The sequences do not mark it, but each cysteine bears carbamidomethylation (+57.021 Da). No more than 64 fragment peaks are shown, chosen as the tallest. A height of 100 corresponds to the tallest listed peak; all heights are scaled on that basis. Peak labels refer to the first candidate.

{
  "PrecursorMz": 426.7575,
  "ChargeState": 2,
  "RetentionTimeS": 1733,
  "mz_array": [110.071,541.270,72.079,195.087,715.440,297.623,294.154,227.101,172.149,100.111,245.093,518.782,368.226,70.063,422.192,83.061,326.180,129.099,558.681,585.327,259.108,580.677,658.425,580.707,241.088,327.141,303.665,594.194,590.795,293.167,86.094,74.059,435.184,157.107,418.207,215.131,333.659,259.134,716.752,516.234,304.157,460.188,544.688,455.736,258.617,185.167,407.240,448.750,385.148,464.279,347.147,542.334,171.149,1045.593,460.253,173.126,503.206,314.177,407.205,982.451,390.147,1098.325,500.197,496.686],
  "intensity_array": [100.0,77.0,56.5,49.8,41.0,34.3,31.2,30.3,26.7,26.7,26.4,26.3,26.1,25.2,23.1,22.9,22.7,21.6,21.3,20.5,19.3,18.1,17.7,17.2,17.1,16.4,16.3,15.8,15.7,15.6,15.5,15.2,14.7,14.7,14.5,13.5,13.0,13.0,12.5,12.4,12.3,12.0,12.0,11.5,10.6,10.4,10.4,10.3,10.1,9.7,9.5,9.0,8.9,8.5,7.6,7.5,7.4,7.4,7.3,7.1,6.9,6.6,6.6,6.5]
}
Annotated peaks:
72.079 imm V
74.059 imm T
86.094 imm L/I
110.071 imm H
157.107 y1-H2O
195.087 b2
294.154 b3
407.240 b4
542.334 y5-NH3
658.425 y6
715.440 y7
Rank 1: HGVIGLTR
Posterior probability: 98%
Modified residues: none
Elemental formula: C37H65N13O10
Share of listed intensity explained: 29%
Bonds covered: 4 of 7
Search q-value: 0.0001
Organism: Haloferax mediterranei

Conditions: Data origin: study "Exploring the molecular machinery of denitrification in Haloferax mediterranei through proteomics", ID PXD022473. The biological material was derived from Haloferax mediterranei ATCC 33500. Sample details: strain: R-4 (ATCC 33500); material: membrane fraction (detergent micelles); genotype: wild type; treatment: anaerobic with 50 mM nitrate (denitrifying); time: 6 days anaerobic incubation; medium: 20% salt water with 0.5% yeast extract; extract: Triton X-100 solubilised membrane proteins; method: reversed-phase peptide LC, positive ESI QTOF, Auto MS/MS. Proteins were digested with trypsin. Spectra were acquired by CID fragmentation.